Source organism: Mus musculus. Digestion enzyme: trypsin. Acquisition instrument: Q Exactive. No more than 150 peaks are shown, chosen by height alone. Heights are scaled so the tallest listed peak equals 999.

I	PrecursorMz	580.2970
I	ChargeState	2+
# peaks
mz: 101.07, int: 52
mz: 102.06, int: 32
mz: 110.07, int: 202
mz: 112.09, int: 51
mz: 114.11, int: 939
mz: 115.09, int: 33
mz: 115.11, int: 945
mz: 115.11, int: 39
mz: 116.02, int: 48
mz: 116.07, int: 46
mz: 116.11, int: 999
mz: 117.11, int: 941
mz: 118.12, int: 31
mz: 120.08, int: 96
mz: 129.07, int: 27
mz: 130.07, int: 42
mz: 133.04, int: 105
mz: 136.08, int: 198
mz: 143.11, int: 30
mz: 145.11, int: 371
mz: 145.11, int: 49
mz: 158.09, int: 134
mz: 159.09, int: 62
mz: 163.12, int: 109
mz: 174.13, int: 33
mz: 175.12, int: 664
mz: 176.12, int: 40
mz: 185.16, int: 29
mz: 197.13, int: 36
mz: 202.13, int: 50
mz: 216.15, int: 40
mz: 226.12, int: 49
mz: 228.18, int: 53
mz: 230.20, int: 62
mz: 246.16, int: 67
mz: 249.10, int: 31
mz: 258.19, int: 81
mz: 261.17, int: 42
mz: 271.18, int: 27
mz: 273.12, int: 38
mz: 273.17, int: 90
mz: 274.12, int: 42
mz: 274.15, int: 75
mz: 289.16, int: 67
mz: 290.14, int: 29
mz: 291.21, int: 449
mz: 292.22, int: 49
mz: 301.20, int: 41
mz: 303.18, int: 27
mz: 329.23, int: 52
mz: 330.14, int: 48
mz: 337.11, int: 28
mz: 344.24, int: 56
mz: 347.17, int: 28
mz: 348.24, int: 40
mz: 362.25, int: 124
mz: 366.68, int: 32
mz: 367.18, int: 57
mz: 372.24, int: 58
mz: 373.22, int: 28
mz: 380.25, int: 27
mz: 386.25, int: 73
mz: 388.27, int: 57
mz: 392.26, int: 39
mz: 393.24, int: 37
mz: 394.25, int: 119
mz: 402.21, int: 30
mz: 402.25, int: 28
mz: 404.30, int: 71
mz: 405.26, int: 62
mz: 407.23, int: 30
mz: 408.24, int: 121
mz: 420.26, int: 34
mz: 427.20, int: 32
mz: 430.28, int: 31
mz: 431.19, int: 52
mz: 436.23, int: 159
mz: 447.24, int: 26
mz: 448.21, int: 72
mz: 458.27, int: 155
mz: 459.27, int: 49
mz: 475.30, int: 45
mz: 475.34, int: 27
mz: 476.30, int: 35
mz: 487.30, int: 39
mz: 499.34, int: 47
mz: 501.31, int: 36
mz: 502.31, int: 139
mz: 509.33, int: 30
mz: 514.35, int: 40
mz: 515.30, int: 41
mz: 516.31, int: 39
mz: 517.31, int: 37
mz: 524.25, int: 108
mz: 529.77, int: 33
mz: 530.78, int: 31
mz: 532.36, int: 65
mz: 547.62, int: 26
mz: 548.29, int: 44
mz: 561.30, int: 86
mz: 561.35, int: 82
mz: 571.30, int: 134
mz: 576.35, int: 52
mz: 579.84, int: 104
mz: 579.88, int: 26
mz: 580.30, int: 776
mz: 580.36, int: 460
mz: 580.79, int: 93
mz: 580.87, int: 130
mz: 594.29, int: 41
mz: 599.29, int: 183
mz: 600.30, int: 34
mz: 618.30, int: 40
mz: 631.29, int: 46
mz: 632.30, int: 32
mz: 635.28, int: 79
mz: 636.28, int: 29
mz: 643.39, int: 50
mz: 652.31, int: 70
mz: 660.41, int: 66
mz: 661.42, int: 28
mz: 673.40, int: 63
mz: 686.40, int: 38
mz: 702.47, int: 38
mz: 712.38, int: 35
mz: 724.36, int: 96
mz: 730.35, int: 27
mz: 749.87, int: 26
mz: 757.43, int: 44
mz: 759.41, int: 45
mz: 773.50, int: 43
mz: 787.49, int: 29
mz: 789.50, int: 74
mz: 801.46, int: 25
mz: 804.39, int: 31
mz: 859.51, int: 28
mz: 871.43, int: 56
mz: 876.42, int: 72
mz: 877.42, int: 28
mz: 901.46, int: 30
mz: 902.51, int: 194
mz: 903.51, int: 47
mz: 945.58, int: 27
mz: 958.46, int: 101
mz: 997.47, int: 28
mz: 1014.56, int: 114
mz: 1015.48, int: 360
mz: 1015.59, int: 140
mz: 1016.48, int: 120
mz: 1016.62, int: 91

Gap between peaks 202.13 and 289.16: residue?
Observed difference: 87.03. Matching residue: serine (S). Residue mass: 87.03.

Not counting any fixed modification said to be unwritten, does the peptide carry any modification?
Yes. To be listed: an iTRAQ 4-plex tag on the N-terminus.

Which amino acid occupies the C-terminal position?
Arginine [R].

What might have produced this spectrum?
- [iTRAQ4plex]-GSFYITGDR, 99%

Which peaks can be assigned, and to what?
112.09  immonium R-17
114.11  reporter ion
115.11  reporter ion
115.11  reporter ion
116.11  reporter ion
117.11  reporter ion
118.12  reporter ion M+1
120.08  immonium F
136.08  immonium Y
145.11  whole tag
158.09  y1-17
174.13  a1
175.12  y1
176.12  y1 M+1
202.13  b1
261.17  a2
273.12  y2-17
289.16  b2
290.14  y2
330.14  y3-17
347.17  y3
408.24  a3
431.19  y4-17
436.23  b3
448.21  y4
561.30  y5
571.30  a4
580.30  precursor(2+)
580.79  precursor(2+) M+1
599.29  b4
600.30  b4 M+1
712.38  b5
724.36  y6
871.43  y7
958.46  y8

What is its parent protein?
Acyl-coenzyme A synthetase ACSM3, mitochondrial (Acsm3, Q3UNX5), residues 448 to 456.